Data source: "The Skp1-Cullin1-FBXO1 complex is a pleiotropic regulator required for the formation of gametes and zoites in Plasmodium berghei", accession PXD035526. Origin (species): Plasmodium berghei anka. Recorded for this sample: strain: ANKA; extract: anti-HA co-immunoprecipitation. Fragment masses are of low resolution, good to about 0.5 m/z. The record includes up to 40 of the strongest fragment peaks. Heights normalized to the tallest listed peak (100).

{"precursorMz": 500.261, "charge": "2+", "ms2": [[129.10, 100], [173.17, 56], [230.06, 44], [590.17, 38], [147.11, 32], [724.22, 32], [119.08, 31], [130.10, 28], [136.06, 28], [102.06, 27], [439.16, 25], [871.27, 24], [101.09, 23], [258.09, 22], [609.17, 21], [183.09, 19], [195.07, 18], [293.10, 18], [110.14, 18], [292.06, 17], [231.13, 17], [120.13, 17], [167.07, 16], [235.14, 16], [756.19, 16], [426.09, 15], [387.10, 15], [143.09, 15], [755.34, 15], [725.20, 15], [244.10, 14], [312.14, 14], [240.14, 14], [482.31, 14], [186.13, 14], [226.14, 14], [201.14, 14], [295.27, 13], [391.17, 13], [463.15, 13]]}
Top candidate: KFN[+0.9840]GIYEK, 98%
Mods: deamidation on N3; Molecular formula: C47H70N10O14; Theoretical neutral mass: 998.5073 Da; Bond coverage: 5 of 7; Measured neutral mass: 998.507 Da
Annotation: y1 = 147.11 | y3 = 439.16 | y5 = 609.17 | y6 = 724.22 | y7 = 871.27 | b3 = 391.17 | y1-H2O = 129.10 | b2-H2O = 258.09 | a1 = 101.09 | Y immonium = 136.06 | y6 M+1 = 725.20